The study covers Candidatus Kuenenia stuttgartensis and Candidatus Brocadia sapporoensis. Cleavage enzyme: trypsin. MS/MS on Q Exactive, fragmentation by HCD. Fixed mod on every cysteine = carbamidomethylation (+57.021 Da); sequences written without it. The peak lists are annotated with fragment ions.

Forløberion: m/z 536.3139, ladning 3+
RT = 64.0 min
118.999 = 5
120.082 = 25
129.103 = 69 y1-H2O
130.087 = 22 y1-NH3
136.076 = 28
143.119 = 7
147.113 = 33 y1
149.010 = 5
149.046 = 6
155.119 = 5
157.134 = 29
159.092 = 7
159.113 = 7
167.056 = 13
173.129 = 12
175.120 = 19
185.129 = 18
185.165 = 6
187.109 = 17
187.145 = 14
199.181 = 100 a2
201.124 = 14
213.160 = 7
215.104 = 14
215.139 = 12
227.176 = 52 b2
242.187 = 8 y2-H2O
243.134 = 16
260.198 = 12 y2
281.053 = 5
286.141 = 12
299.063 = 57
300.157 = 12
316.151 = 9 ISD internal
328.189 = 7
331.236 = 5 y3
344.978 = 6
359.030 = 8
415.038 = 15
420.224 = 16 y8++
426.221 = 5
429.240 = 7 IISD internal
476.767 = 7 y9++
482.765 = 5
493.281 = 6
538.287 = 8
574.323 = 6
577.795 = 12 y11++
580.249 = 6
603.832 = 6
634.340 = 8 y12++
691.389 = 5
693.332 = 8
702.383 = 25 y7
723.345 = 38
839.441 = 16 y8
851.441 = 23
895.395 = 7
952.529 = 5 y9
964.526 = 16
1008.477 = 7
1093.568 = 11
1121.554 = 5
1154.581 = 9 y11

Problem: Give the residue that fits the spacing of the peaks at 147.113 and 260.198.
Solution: The spacing of 113.085 matches leucine or isoleucine (L/I), whose residue mass is 113.084.

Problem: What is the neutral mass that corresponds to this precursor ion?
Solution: 1605.920 Da, found by subtracting 1.00728 from the m/z and multiplying the difference by 3.

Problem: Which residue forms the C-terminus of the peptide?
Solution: It is lysine (K).

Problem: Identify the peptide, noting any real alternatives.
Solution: ILIISDIHGNEAALK - confident, 99%

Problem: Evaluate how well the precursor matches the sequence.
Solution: Calculation gives m/z 536.3103, hence an error of +6.8 ppm.

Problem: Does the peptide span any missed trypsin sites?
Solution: No missed cleavages.

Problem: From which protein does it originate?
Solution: Phosphoesterase (KsCSTR_35610, Q1Q6P8, Kuenenia stuttgartiensis), residues 3 to 17 (not unique: other genes encoding it, 1).